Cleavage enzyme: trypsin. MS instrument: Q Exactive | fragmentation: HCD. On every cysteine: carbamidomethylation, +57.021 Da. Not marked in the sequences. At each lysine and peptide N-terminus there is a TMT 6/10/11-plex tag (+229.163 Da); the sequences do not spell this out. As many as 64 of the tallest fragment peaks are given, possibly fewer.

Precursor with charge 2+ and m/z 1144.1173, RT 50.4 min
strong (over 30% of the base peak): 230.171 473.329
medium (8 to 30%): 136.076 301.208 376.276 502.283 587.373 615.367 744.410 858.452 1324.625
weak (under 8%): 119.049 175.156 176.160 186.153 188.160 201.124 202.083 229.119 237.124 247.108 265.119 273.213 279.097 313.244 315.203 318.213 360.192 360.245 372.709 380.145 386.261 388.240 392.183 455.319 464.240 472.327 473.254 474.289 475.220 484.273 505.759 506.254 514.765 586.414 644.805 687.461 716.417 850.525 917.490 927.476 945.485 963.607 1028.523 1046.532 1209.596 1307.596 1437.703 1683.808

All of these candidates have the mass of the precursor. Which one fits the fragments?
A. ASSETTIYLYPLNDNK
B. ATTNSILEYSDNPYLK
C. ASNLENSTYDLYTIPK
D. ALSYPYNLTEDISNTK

Answer: C
The number of matched b and y ions is 3 for A, 2 for B, 17 for C and 2 for D.

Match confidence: 99%
Labelled peaks: 376.276 y1 +K; 473.329 y2 +P; 586.414 y3 +I; 687.461 y4 +T; 850.525 y5 +Y; 963.607 y6 +L; 301.208 b1 +A; 388.240 b2 +S; 502.283 b3 +N; 615.367 b4 +L; 744.410 b5 +E; 858.452 b6 +N; 945.485 b7 +S; 1046.532 b8 +T; 1209.596 b9 +Y; 1324.625 b10 +D; 1437.703 b11 +L; 455.319 y2-H2O; 484.273 b3-H2O; 927.476 b7-H2O; 1028.523 b8-H2O; 1307.596 b10-NH3; 1683.808 b13-H2O; 273.213 a1; 360.245 a2; 474.289 a3; 587.373 a4; 716.417 a5; 917.490 a7; 201.124 int(DL-CO); 202.083 int(SN); 229.119 int(DL); 237.124 int(TY-CO); 247.108 int(TY-H2O); 265.119 int(TY); 279.097 int(YD); 380.145 int(TYD); 392.183 int(YDL); 136.076 immonium Y; 230.171 intact tag